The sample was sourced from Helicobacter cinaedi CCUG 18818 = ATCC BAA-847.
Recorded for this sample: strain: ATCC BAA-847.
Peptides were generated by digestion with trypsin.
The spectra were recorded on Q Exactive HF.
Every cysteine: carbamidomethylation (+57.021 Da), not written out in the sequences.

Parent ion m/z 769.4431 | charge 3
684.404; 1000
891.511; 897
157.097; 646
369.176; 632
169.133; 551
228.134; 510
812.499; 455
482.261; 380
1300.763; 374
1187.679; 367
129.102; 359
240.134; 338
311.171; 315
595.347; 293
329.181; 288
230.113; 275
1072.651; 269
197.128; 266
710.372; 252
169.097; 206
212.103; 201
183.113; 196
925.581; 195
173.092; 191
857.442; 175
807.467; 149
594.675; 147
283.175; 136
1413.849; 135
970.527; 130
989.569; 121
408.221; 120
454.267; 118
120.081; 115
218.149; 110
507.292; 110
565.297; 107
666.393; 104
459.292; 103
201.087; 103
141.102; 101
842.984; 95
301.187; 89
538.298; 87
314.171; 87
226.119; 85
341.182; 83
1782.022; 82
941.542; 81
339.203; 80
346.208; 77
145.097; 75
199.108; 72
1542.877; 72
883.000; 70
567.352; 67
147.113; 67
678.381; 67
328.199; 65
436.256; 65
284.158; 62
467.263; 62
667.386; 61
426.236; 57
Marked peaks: y1 +K (147.113), y2 +A (218.149), y3 +Q (346.208), y4 +L (459.292), y6 +PQ (684.404), y7 +K (812.499), y8 +I (925.581), y9 +F (1072.651), y10 +D (1187.679), y11 +L (1300.763), y12 +I (1413.849), y13 +E (1542.877), y14++ +A (807.467), y15++ +A (842.984), y16 +P (1782.022), y16++ (891.511), y18++ +PV (989.569), b2 +VG (157.097), b3 +A (228.134), b4 +T (329.181), b5 +P (426.236), y3-H2O (328.199), y16-NH3++ (883.000), b4-H2O (311.171), b5-H2O (408.221), b6-H2O (507.292), a2 (129.102), a4 (301.187), internal-PA-CO (141.102), internal-AT-CO (145.097), internal-PA (169.097), internal-PV-CO (169.133), internal-AT (173.092), internal-PV (197.128), internal-TP (199.108), internal-AE (201.087), internal-GAT-H2O (212.103), internal-PQ (226.119), internal-GAT (230.113), internal-PAA (240.134), internal-AEI (314.171), internal-PQL (339.203), internal-PAAE (369.176), internal-PVPAA (436.256), internal-PQLQ (467.263), internal-PAAEI (482.261), internal-PQLQA (538.298), internal-PVPAAE (565.297), internal-PAAEIL (595.347), F immonium (120.081)
Proposed peptide: VGATPVPAAEILDFIKPQLQAK, 99%
Modifications: none; Chemical formula: C107H176N26O30; Calculated mass: 2305.3046 Da; Error: +1.3 ppm; Explained intensity: 87%; Bond coverage: 19 of 21; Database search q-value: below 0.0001; From protein: Lipoprotein (HCBAA847_2157, A0AAI8QI34); Measured neutral mass: 2305.307 Da; Residues whose order the peaks leave open: V1-G2, P17-Q18